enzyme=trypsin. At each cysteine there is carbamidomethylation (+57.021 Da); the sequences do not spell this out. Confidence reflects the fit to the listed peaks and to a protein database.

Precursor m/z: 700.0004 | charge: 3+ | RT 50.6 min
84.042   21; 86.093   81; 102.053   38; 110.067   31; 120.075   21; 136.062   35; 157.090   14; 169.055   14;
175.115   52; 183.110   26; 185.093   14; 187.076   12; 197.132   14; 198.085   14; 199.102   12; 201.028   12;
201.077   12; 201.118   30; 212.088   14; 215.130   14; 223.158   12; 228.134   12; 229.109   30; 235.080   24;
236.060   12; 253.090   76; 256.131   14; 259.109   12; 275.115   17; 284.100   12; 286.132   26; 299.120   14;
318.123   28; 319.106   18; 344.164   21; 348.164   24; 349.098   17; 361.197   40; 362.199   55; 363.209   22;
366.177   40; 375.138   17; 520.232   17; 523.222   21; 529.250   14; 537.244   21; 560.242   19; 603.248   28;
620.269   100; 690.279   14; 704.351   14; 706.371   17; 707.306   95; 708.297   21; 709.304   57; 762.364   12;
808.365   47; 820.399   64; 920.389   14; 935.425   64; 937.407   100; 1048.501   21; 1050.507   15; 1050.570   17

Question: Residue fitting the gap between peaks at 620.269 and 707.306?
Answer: Gap of 87.037 observed, consistent with residue mass 87.032 for serine (S).

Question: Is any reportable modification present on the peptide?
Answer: No, nothing to report.

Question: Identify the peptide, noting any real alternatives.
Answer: DHLNGDGVEIIDISPMGCR [99%]

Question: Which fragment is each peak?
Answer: 620.27 (y5), 937.41 (b9), 707.31 (y6), 253.09 (b2), 820.40 (y7), 935.43 (y8), 709.30 (b7), 175.12 (y1), 808.37 (b8), 366.18 (b3), 102.05 (immonium E), 318.12 (y2-NH3), 603.25 (y5-NH3), 235.08 (b2-H2O), 348.16 (b3-H2O), 523.22 (y4), 537.24 (b5), 708.30 (y6 13C), 1048.50 (y9), 375.14 (y3-NH3), 349.10 (int. MGC), 520.23 (b5-NH3), 1050.51 (b10), 185.09 (int. SP), 690.28 (y6-NH3), 920.39 (b9-NH3), 228.13 (int. LN)

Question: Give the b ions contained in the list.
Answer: b2, b3, b5, b7, b8, b9 and b10.

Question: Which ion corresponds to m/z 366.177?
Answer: Ion: b3. m/z: 366.177. Corresponds to the first 3 residues (DHL), charge 1+.

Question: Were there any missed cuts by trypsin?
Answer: Zero missed sites.